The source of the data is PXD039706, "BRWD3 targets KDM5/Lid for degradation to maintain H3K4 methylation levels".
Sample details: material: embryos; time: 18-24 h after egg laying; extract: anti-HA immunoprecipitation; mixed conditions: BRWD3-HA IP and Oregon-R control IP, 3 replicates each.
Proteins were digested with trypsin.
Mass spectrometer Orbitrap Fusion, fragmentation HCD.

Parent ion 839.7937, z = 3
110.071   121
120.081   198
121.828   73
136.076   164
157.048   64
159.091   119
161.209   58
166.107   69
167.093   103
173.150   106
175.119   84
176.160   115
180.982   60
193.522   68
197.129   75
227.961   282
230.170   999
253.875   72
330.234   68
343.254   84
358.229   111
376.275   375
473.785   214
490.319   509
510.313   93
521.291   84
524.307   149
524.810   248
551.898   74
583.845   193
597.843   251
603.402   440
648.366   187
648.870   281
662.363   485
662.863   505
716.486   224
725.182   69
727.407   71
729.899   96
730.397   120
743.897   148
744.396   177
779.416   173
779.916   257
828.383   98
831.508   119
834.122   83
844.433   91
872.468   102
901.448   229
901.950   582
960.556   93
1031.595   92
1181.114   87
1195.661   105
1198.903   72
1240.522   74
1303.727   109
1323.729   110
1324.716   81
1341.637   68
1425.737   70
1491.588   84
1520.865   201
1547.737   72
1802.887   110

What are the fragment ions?
376.275 [y(1) +K[+229.1629]], 490.319 [y(2) +N], 603.402 [y(3) +I], 716.486 [y(4) +I], 831.508 [y(5) +D], 960.556 [y(6) +E], 1031.595 [y(7) +A], 473.785 [b(4)++], 524.307 [b(5)++ +T], 597.843 [b(6)++ +F], 1323.729 [b(7) +E], 662.363 [b(7)++], 743.897 [b(8)++ +Y], 779.416 [b(9)++ +A], 901.448 [b(11)++ +ED], 834.122 [precursor-NH3+++], 120.081 [immonium F], 136.076 [immonium Y], 230.170 [cleaved tag], 662.863 [b(7)++ 13C], 744.396 [b(8)++ 13C], 779.916 [b(9)++ 13C]

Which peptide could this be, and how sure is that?
[+229.1629]-EK[+229.1629]TETFEYAEDIINK[+229.1629], probability 98%

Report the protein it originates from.
Short stop, isoform H (shot, A1Z9J3), residues 8131 to 8145.

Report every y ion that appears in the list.
y1, y2, y3, y4, y5, y6 and y7.